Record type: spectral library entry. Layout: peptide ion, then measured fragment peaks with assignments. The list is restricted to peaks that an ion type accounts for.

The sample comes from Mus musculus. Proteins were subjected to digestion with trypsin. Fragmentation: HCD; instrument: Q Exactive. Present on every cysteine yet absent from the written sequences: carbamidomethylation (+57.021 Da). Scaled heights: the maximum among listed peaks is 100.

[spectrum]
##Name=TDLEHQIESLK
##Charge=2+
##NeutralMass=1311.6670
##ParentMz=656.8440
# peak_mz,Rel. Int.,label
101.071,32,immonium Q
102.055,19,immonium E
110.072,44,immonium H
129.102,61,y(1)-H2O
130.086,52,y(1)-NH3
147.113,100,y(1)
217.082,46,b(2)
330.165,24,b(3)
347.228,29,y(3)
410.202,14,b(7)-H2O²⁺
427.740,28,y(7)²⁺
476.272,16,y(4)
548.802,35,y(9)²⁺
549.304,36,y(9)²⁺ isotope
589.355,16,y(5)
596.267,19,b(5)
606.319,22,y(10)²⁺
647.831,19,precursor-H2O²⁺
706.317,15,b(6)-H2O
717.421,29,y(6)
724.330,27,b(6)
854.473,46,y(7)
966.450,22,b(8)
Confidence: near certain

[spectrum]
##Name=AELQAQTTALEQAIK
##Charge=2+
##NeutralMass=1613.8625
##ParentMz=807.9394
# peak_mz,Rel. Int.,label
129.102,26,y(1)-H2O
130.086,17,y(1)-NH3
147.113,37,y(1)
173.092,16,a(2)
201.087,99,b(2)
314.170,42,b(3)
331.233,19,y(3)
442.225,20,b(4)
513.267,14,b(5)
588.331,26,y(5)
642.347,14,y(12)-H2O²⁺
642.853,19,y(12)-H2O²⁺ isotope
701.417,34,y(6)
772.455,45,y(7)
873.499,43,y(8)
974.549,71,y(9)
1085.591,20,y(10)-NH3
1102.611,51,y(10)
1173.644,100,y(11)
1284.678,19,y(12)-NH3
1301.702,26,y(12)
Confidence: near certain

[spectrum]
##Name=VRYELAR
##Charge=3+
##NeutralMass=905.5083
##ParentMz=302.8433
# peak_mz,Rel. Int.,label
72.081,58,immonium V
84.045,11,immonium E-H2O
86.097,100,immonium L/I
102.055,16,immonium E
112.087,6,immonium R-NH3
120.081,21,b(2)-NH3²⁺
136.075,45,immonium Y
157.133,5,internal-LA-CO
158.092,8,y(1)-NH3
175.119,35,y(1)
185.128,4,internal-LA
229.130,6,y(2)-NH3
239.150,36,b(2)-NH3
246.156,51,y(2)
256.176,21,b(2)
265.117,7,internal-YE-CO
293.113,3,internal-YE
359.240,27,y(3)
391.245,3,a(3)
395.222,12,y(6)-H2O²⁺
404.227,20,y(6)²⁺
419.238,7,b(3)
449.212,3,internal-RYE
470.272,9,y(4)-H2O
488.282,2,y(4)
520.285,8,a(4)
548.281,14,b(4)
651.344,2,y(5)
Confidence: near certain